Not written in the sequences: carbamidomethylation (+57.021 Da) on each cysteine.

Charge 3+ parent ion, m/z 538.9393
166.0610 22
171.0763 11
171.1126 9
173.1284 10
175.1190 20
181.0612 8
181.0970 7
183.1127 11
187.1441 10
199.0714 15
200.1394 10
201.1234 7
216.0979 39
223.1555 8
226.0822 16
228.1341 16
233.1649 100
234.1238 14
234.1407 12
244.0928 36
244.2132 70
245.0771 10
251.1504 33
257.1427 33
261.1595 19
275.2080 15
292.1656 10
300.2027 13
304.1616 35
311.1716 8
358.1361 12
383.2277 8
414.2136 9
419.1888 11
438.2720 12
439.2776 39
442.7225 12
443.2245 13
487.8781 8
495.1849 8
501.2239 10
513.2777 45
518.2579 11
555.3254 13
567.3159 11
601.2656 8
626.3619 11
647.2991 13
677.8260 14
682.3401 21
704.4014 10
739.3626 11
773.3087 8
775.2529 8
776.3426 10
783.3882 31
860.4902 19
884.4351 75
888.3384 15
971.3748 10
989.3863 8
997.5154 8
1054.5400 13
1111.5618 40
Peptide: FLNEGGITTDEYKK
Reliability: 0.99
Also possible: none
Modifications: none; Elemental formula: C72H111N17O25; Intensity explained: 40%; Bonds covered: 10 of 13; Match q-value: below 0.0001
Fragment annotation: 233.16 a2, 884.44 y7, 1111.56 y10, 244.09 internal EGG, 783.39 y6, 682.34 y5, 261.16 b2, 226.08 internal EGG-H2O, 228.13 internal GGI, 275.21 y2, 677.83 y12++, 443.22 y7++ 13C, 1054.54 y9, 438.27 y3, 442.72 y7++, 358.14 internal NEGG, 567.32 y4, 997.52 y8, 601.27 b6-NH3

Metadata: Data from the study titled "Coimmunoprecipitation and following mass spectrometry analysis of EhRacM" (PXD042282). Source organism: Entamoeba histolytica HM-1:IMSS. Sample details: strain: HM-1:IMSS; material: trophozoites; genotype: HA-EhRacM overexpression; treatment: DSP crosslinking; medium: BIS medium; extract: anti-HA co-immunoprecipitation eluate. Peptides were produced with trypsin as the protease. Measurements were performed with Orbitrap Fusion Lumos as the instrument.